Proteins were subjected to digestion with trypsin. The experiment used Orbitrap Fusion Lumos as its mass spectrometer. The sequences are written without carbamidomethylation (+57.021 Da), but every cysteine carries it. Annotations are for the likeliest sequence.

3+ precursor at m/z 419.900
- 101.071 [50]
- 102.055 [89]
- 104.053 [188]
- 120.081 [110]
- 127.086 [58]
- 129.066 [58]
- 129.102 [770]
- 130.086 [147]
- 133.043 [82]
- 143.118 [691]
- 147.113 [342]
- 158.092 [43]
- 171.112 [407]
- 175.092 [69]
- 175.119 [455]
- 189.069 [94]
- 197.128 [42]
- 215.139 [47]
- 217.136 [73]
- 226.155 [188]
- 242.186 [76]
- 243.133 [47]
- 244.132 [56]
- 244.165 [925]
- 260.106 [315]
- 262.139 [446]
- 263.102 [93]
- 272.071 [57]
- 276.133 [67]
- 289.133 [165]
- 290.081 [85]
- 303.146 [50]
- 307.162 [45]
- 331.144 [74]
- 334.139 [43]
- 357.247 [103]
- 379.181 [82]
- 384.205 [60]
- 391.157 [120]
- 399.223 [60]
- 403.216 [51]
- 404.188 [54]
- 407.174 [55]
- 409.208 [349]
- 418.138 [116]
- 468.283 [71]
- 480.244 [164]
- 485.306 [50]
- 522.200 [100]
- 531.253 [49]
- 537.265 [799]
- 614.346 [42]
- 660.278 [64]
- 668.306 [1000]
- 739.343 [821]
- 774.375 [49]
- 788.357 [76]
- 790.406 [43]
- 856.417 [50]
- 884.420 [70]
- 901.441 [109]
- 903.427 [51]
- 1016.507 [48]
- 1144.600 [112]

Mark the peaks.
y2+	244.17
y1-H2O+	129.10
y1+	147.11
y2-H2O+	226.16
y1-NH3+	130.09
int. CEQ	418.14
y9+	1144.60
b7+	901.44
y3+	357.25
imm E	102.06
y6-NH3++	379.18
imm C(cam)	133.04
b2+	242.19
y4-NH3+	468.28
b7-NH3+	884.42
y7+	903.43
imm Q	101.07
y4+	485.31
y6+	774.38
y8+	1016.51
y5+	614.35

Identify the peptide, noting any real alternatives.
IKLECEQIPK
Estimated probability: 99%
Apparently also in the isolation window: VAMGAFDK, charge 2, m/z 419.71; its peaks: b2+ 171.11, y2+ 262.14, y3+ 409.21, y4+ 480.24, y5+ 537.27, y6+ 668.31, y7+ 739.34